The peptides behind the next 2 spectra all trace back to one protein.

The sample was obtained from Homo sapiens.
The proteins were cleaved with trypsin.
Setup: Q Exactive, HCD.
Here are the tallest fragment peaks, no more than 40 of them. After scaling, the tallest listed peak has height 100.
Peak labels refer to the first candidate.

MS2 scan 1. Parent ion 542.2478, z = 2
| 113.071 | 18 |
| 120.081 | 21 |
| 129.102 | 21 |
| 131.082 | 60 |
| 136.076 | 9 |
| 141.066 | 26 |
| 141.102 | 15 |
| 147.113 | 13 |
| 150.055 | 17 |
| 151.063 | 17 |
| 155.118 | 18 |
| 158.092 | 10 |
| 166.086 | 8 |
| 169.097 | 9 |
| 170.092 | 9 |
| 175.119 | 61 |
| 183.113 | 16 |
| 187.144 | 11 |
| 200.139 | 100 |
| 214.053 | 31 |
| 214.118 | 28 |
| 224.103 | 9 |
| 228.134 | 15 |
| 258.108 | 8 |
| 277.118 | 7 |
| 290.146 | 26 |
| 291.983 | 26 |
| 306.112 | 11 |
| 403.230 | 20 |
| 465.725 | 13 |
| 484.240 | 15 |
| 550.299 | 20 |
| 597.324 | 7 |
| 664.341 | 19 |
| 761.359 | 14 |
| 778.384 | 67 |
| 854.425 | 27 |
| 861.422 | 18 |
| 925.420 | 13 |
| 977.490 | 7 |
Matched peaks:
- 120.081: immonium F
- 131.082: a1
- 158.092: y1-NH3
- 175.119: y1
- 290.146: y2
- 306.112: b2
- 403.230: y3
- 550.299: y4
- 664.341: y5
- 761.359: y6-NH3
- 778.384: y6
- 861.422: y7-CH4SO
- 925.420: y7
Best candidate: [Carbamidomethyl]-TM[Oxidation]NNFLDR (probable, 85%)

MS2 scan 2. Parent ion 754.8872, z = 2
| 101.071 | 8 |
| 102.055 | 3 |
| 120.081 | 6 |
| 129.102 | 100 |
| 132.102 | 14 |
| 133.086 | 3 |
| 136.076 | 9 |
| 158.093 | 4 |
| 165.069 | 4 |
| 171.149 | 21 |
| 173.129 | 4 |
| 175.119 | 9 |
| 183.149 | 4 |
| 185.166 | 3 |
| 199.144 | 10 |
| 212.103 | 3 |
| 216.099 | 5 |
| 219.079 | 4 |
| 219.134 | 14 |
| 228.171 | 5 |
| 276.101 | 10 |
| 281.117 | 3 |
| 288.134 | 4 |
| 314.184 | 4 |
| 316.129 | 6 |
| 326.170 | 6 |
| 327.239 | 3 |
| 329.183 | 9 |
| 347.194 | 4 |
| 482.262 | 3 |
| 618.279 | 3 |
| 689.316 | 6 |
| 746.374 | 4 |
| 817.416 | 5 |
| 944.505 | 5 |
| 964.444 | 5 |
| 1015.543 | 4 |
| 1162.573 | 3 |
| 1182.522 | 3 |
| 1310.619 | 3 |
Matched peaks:
- 101.071: immonium Q
- 102.055: immonium E
- 132.102: y1
- 136.076: immonium Y
- 171.149: a2
- 199.144: b2
- 219.134: y2
- 326.170: internal PLD
- 327.239: b3
- 329.183: y3-H2O
- 347.194: y3
- 618.279: internal PLDYE
- 689.316: internal PLDYEA
- 746.374: parent-NH3²⁺
- 944.505: b8
- 1015.543: b9
- 1162.573: b10
- 1182.522: y10
- 1310.619: y11
Best candidate: VVKPLDYEAM[Oxidation]QSL (confident, 99%)

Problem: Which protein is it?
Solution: Desmoglein-1 (DSG1, Q02413).

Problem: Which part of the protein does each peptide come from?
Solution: TMNNFLDR (220-227), VVKPLDYEAMQSL (333-345).

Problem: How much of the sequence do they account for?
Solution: 2% (21 of 1049 residues).